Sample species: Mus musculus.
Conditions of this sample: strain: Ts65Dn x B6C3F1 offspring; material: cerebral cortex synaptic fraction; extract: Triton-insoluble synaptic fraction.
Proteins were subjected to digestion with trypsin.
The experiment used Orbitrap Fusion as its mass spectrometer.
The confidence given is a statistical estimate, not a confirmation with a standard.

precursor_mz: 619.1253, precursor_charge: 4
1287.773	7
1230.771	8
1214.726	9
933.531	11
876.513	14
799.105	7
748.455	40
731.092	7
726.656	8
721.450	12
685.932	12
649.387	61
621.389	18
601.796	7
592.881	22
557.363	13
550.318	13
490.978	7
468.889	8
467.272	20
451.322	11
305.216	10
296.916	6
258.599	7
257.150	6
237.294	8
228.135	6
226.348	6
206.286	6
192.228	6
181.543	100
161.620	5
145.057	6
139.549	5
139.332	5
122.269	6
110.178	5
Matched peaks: 451.322: y1, 557.363: y4^2, 592.881: y5^2, 685.932: y7^2, 721.450: y8^2, 550.318: b3, 649.387: b4, 748.455: b5, 876.513: b6, 933.531: b7, 621.389: a4, 228.135: internal-VQ, 305.216: whole tag
Proposed peptides:
1. (tmtpro)-TSGVVQGVASVAEK(tmtpro)TK(tmtpro) | high, 99%
PTMs: a TMTpro tag on the N-terminus, a TMTpro tag on K14 and a TMTpro tag on K16
Chemical formula: C90[13C]21H192N22[15N]6O33
Precursor mass error: -0.5 ppm
Share of listed intensity explained: 48%
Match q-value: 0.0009
Source protein: Beta-synuclein (Sncb, Q91ZZ3)
Species: Mus musculus
Observed mass: 2472.472 Da
Order taken from the database: T1-G3, S10-V11, E13-T15